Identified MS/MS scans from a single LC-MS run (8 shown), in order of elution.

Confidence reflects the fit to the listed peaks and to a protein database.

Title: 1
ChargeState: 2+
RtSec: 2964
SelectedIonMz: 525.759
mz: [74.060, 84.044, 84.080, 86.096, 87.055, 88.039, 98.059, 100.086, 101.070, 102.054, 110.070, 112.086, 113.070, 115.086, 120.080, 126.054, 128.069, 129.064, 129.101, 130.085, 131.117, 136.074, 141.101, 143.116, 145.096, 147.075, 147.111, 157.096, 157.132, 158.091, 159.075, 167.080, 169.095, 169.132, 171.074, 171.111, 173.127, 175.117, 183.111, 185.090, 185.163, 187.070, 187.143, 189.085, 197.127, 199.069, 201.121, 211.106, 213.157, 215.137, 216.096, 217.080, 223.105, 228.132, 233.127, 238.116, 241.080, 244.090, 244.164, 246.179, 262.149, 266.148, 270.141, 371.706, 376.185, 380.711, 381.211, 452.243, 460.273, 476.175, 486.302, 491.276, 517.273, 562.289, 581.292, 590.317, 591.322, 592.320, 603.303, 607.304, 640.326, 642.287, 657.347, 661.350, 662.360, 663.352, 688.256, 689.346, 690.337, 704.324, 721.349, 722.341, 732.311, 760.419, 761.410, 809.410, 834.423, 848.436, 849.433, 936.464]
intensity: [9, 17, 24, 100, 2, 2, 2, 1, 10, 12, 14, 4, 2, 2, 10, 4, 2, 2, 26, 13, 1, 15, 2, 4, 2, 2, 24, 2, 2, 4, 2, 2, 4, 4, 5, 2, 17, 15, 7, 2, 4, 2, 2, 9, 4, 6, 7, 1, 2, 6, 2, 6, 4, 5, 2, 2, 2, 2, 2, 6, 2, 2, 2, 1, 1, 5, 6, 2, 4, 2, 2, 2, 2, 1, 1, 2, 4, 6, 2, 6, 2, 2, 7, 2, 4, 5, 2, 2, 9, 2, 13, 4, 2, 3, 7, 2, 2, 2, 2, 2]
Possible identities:
1) ESLNM(ox)DVVK - 99%
Intensity explained: 49% | Cleavages seen: 6 of 8 | Organism: Mus musculus
Ion assignments: imm(L/I) = 86.096, y1-H2O = 129.101, y1 = 147.111, imm(K-NH3) = 84.080, imm(E-H2O) = 84.044, y1-NH3 = 130.085, y6 = 721.349, a1 = 102.054, a2 = 189.085, y6-CH4SO = 657.347, b2 = 217.080, b2-H2O = 199.069, y5 = 607.304, y2 = 246.179, y4 = 460.273, imm(N) = 87.055, int NM(ox)DV = 476.175, imm(D) = 88.039, b6-H2O = 688.256, y6-NH3 = 704.324, y7 = 834.423

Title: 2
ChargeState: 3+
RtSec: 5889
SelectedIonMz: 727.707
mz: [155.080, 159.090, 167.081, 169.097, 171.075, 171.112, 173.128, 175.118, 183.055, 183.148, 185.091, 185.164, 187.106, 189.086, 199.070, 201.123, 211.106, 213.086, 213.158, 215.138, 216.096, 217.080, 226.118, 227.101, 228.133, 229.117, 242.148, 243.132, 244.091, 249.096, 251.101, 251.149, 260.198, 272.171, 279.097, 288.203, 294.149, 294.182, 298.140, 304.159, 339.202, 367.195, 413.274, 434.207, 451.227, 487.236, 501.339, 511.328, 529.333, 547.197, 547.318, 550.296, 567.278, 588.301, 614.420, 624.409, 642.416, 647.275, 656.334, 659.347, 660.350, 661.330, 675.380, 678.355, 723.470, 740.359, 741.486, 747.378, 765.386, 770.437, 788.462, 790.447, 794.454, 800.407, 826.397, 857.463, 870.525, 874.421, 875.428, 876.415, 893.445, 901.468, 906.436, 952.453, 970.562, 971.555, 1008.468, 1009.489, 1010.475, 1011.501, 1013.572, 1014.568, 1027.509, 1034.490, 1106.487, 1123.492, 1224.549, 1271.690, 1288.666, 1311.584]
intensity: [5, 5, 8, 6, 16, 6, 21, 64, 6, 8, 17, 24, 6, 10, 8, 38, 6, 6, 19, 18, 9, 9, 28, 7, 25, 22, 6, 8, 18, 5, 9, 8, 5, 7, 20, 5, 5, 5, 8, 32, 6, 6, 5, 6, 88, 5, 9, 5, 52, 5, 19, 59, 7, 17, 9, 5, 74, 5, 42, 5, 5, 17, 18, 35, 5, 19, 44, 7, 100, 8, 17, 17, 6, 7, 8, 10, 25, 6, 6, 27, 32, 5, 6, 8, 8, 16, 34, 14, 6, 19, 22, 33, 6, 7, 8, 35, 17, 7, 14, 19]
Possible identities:
1) KTSLVIVESTDDQSQVFER - 99%
Intensity explained: 63% | Cleavages seen: 15 of 18 | Organism: Mus musculus
Ion assignments: y6 = 765.386, y3 = 451.227, b6 = 642.416, y1 = 175.118, y4 = 550.296, b5 = 529.333, b7 = 741.486, int SL = 201.123, y5 = 678.355, y9 = 1123.492, y8 = 1008.468, y7 = 893.445, y2 = 304.159, y3++ = 226.118, y15++ = 876.415, b8 = 870.525, int LV-CO = 185.164, int VE = 229.117, int SL-CO = 173.128, int LV = 213.158, y11 = 1311.584, int DQ = 244.091, y10 = 1224.549, y5-NH3 = 661.330, int TS-H2O = 171.075, b12 = 1288.666, int TS = 189.086, int ES = 217.080, int QS = 216.096, a6 = 614.420, a5 = 501.339, int ES-H2O = 199.070, y6-H2O = 747.378, y7-H2O = 875.428, int VE-H2O = 211.106, y3-NH3 = 434.207, b6-H2O = 624.409, b7-H2O = 723.470, y5-H2O = 660.350, b5-H2O = 511.328, int SLVI = 413.274
Probable co-eluting peptide: VQQAELHTGSLPQIQSTALR, charge 3, m/z 726.39; its peaks: b2 = 228.133, y2 = 288.203, y5 = 547.318, y6 = 675.380, y7 = 788.462, y9 = 1013.572

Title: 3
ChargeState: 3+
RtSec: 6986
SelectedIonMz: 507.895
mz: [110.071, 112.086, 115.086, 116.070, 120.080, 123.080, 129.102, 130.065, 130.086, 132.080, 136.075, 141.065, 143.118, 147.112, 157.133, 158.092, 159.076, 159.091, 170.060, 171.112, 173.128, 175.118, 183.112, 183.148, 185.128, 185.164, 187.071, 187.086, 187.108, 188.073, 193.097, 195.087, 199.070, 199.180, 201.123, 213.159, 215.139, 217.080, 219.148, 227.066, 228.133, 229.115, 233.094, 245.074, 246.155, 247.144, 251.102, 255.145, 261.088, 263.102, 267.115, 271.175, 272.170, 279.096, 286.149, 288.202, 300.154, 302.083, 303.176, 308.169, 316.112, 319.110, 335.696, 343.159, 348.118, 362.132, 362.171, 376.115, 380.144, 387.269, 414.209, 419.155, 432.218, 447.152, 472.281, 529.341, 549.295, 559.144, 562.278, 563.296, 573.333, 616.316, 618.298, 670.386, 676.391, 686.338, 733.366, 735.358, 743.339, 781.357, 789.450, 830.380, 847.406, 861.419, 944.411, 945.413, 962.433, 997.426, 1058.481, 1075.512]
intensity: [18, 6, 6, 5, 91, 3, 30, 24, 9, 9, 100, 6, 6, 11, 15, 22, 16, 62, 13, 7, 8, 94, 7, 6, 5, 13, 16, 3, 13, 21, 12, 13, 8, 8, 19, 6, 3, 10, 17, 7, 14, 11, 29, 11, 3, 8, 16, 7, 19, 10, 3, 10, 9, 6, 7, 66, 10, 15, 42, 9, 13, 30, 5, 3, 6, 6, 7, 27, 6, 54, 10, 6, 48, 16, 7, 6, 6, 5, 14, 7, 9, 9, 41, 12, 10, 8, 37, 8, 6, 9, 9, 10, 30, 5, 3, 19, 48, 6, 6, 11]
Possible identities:
1) VFDYSEYWEGAR - 99%
Intensity explained: 36% | Cleavages seen: 9 of 11
Ion assignments: imm(Y) = 136.075, y1 = 175.118, imm(F) = 120.080, imm(W) = 159.091, y4 = 432.218, y3 = 303.176, y5 = 618.298, y1-NH3 = 158.092, a2 = 219.148, y4-H2O = 414.209, y6 = 781.357, b2 = 247.144, b3 = 362.171, y3-NH3 = 286.149, imm(R-NH3) = 112.086, int YSE = 380.144, y8 = 997.426, int YSE-H2O = 362.132, y2 = 246.155

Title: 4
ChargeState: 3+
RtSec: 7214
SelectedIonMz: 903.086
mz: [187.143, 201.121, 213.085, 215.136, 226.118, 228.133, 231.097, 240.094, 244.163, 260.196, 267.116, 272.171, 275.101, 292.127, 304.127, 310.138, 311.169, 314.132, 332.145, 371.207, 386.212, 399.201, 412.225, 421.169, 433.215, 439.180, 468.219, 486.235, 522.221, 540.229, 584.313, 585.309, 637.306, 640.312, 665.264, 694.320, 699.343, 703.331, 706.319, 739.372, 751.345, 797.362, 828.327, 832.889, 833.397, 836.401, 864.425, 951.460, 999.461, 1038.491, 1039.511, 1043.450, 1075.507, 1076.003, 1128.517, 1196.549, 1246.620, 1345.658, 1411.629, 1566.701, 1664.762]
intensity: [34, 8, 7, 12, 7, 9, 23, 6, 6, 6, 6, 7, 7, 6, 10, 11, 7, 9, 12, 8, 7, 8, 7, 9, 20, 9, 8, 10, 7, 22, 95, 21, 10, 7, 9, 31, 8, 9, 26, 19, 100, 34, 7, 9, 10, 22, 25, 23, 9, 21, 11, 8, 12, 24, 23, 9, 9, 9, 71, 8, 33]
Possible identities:
1) EPTETPGPFSPGVPWEYHDPTPNR - 90%
Intensity explained: 44% | Cleavages seen: 9 of 23 | Organism: Mus musculus
Ion assignments: y5 = 584.313, y11 = 1411.629, y14 = 1664.762, y11++ = 706.319, y19++ isotope = 1076.003, y9 = 1128.517, b5-H2O = 540.229, y7 = 836.401, y19++ = 1075.507, int TET = 332.145, b3-H2O = 310.138, y14++ isotope = 833.397, int PGPFS = 486.235, y8 = 999.461, int DPT = 314.132, b4-H2O = 439.180, y14++ = 832.889, int PGPF = 399.201, y6 = 699.343, b10 = 1043.450, int PWEYHD = 828.327, y3 = 386.212
Probable co-eluting peptide: GGGGSFGYSYGGGSGGGFSASSLGGGFGGGSR, charge 3, m/z 902.39; its peaks: y5 = 433.215, y7 = 637.306, y8 = 694.320, y9 = 751.345, y10 = 864.425, y11 = 951.460, y12 = 1038.491

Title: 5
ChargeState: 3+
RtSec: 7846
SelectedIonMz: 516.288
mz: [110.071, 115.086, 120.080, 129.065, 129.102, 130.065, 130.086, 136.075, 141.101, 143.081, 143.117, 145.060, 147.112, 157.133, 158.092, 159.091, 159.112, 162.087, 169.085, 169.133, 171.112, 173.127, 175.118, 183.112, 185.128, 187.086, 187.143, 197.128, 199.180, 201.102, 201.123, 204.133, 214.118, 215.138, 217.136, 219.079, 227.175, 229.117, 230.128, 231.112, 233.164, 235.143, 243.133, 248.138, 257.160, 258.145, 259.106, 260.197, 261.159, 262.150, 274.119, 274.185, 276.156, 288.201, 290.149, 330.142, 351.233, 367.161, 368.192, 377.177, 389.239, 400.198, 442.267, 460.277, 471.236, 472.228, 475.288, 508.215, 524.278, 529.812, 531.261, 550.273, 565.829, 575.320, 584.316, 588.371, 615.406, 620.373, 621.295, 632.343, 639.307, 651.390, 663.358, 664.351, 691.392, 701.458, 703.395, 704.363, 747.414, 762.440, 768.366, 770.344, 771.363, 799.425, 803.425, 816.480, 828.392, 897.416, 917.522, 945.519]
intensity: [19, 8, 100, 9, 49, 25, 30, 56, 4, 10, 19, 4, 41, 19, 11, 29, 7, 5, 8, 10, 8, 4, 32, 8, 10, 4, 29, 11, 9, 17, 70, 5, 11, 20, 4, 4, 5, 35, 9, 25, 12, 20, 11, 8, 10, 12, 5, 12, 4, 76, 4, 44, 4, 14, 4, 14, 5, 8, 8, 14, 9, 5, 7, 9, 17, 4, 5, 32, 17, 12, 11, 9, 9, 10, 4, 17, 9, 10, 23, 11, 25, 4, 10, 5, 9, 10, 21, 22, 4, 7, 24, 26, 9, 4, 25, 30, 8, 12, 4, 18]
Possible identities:
1) QFAAALEDLKEAIK - 99%
Intensity explained: 27% | Cleavages seen: 8 of 13 | Organism: Mus musculus
Ion assignments: imm(F) = 120.080, y1-H2O = 129.102, y1 = 147.112, y7 = 816.480, y1-NH3 = 130.086, y8 = 945.519, b5-H2O = 471.236, y5 = 588.371, b3-NH3 = 330.142, y2 = 260.197, y9++ = 529.812, int AAA = 214.118, y6 = 701.458, y4 = 460.277, b8-H2O = 828.392, a2 = 248.138, y4-H2O = 442.267, y6++ = 351.233, b4-H2O = 400.198, b2-NH3 = 259.106, b5-NH3 = 472.228, b6-H2O = 584.316, int FAA = 290.149

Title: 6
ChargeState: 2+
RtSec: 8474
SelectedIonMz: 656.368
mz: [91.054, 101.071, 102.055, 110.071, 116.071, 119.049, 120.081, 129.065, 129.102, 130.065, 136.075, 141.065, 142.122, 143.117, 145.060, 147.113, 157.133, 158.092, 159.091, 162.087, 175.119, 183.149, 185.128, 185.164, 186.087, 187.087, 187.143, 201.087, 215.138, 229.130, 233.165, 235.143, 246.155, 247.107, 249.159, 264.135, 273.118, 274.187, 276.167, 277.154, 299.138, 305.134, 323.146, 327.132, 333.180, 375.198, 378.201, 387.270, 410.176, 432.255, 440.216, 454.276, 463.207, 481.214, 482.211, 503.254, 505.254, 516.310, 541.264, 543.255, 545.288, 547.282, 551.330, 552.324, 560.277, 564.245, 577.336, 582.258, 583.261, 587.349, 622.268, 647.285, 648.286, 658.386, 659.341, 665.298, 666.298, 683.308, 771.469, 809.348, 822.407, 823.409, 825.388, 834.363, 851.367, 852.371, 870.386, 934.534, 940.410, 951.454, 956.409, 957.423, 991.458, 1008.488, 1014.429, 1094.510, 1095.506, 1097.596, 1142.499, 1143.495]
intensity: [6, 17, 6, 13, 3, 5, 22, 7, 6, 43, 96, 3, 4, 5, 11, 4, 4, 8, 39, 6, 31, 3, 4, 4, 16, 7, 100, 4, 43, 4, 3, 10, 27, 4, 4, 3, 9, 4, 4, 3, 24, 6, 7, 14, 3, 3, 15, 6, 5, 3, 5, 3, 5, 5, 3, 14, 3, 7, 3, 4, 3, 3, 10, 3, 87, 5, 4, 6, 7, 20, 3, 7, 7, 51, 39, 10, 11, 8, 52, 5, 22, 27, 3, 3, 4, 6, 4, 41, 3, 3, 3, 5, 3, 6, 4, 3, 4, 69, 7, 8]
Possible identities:
1) TIYYLAAELVR - 99%
Intensity explained: 47% | Cleavages seen: 9 of 10 | Organism: Mus musculus
Ion assignments: a2 = 187.143, imm(Y) = 136.075, y9 = 1097.596, y7 = 771.469, y6 = 658.386, b2 = 215.138, y8 = 934.534, y1 = 175.119, int YY-CO = 299.138, y5 = 587.349, b3 = 378.201, int YY = 327.132, y1-NH3 = 158.092, y4 = 516.310, y3 = 387.270, imm(E) = 102.055, int IYY = 440.216, int LA = 185.128, int LA-CO = 157.133, int AE = 201.087, y2 = 274.187, int IY-CO = 249.159, int IY = 277.154, b4 = 541.264
Probable co-eluting peptide: NAHSATTWSGQYVGGAEAR, charge 3, m/z 654.97; its peaks: b2 = 186.087, y2 = 246.155, b3 = 323.146, y3 = 375.198, b4 = 410.176, b5 = 481.214, y5 = 503.254, y6 = 560.277, b6 = 582.258, y7 = 659.341, b7 = 683.308, y8 = 822.407

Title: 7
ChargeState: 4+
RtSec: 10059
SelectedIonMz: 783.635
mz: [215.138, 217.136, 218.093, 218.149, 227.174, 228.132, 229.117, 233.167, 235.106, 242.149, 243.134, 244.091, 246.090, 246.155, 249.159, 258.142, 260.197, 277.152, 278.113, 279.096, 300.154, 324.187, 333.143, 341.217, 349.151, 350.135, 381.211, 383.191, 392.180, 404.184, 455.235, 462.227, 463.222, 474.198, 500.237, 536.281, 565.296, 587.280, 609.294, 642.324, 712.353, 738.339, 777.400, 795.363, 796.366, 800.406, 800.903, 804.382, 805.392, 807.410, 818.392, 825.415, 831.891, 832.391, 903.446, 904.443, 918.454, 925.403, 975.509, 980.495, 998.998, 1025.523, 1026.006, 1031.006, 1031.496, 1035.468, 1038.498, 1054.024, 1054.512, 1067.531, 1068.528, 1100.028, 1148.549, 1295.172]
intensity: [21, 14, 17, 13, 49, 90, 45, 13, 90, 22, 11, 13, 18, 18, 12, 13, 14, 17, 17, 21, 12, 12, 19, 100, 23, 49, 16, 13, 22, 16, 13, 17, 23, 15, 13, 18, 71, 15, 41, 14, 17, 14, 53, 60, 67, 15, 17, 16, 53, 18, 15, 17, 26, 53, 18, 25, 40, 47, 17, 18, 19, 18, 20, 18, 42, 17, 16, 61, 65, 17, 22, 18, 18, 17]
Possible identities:
1) AYNMLDIIHAVIDEREFFEIM(ox)PSYAK - 90%
Intensity explained: 14% | Cleavages seen: 8 of 25 | Organism: Mus musculus
Ion assignments: b2 = 235.106, y5 = 565.296, y13++ = 831.891, b3 = 349.151, y17-CH4SO++ = 998.998, y17++ = 1031.006, y7 = 825.415, y3 = 381.211, y2 = 218.149
Probable co-eluting peptide: AFVHWYVGEGM(ox)EEGEFSEAR, charge 3, m/z 782.67; its peaks: y2 = 246.155, b4 = 455.235, y4 = 462.227, y5 = 609.294, y6 = 738.339, y7 = 795.363, b6 = 804.382, b7 = 903.446

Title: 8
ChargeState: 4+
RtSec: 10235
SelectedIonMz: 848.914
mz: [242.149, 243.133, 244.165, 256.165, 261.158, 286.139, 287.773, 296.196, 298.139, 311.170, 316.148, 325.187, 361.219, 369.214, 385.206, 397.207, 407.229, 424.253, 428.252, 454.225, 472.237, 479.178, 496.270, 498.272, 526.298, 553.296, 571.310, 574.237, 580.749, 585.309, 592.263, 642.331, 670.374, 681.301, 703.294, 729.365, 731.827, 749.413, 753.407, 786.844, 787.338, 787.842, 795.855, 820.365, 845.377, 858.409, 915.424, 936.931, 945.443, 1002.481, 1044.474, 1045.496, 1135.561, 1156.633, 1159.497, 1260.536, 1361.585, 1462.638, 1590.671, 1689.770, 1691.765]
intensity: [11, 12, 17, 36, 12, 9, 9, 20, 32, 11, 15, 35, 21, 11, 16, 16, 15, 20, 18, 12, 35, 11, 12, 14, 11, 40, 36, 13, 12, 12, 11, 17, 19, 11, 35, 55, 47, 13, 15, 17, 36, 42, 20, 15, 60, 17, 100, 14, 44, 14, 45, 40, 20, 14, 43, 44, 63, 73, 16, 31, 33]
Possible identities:
1) GVVESVVTIEDDFITVVQTTTDEGESGSHSVR - 99%
Intensity explained: 73% | Cleavages seen: 20 of 31 | Organism: Mus musculus
Ion assignments: y9 = 915.424, y14 = 1462.638, y13 = 1361.585, y16++ = 845.377, y7 = 729.365, y14++ = 731.827, y10 = 1044.474, y18++ = 945.443, y12 = 1260.536, y11 = 1159.497, y15-NH3++ isotope = 787.842, b6-H2O = 553.296, y15-NH3++ = 787.338, b6 = 571.310, b3 = 256.165, b5 = 472.237, int VES-H2O = 298.139, y16 = 1689.770, y3 = 361.219, y15++ = 795.855, b7 = 670.374, int TVVQ = 428.252, y6 = 642.331, y15-H2O++ = 786.844, y8 = 858.409, y15 = 1590.671, b4 = 385.206, b8-H2O = 753.407, int VES = 316.148, y4 = 498.272, y18-NH3++ = 936.931, y5 = 585.309, int IE = 243.133, b5-H2O = 454.225, int FI = 261.158, y13++ = 681.301

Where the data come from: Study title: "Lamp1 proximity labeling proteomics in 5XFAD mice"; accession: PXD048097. Sample organism: Mus musculus. Experimental condition: treatment: proximity labeling with Lamp1 bait. The protease here was trypsin. Note that the data were acquired on Q Exactive with HCD fragmentation.